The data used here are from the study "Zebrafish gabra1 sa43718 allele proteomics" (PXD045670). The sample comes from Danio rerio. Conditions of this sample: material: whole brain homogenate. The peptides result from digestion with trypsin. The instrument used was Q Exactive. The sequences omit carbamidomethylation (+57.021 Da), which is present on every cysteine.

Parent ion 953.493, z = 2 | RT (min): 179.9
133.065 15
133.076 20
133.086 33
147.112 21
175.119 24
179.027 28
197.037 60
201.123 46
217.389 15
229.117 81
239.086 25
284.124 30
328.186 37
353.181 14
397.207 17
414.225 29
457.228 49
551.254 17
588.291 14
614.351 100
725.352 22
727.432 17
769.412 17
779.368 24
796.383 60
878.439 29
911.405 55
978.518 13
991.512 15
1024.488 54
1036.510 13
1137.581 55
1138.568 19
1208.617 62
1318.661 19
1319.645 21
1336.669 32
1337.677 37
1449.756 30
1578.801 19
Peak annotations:
175.119	y1
201.123	a2
229.117	b2
328.186	b3
457.228	b4
588.291	y4
725.352	y5
769.412	b7
779.368	y6-NH3
796.383	y6
911.405	y7
1024.488	y8
1137.581	y9
1208.617	y10
1318.661	y11-H2O
1319.645	y11-NH3
1336.669	y11
1337.677	y11 isotope
1449.756	y12
1578.801	y13
Candidates:
- DLVELQALIDAHFEHR, probability 99%
Modified residues: none
Molecular formula: C85H132N24O26
Bond coverage: 12 of 15
Source protein: Troponin T type 3b (Skeletal, fast) isoform X2 (tnnt3b, A0AB32TXX1)
Protein positions: 111-126
Species: Danio rerio
Precursor neutral mass: 1904.971 Da
Order not shown by the fragments: D1-L2, F13-H15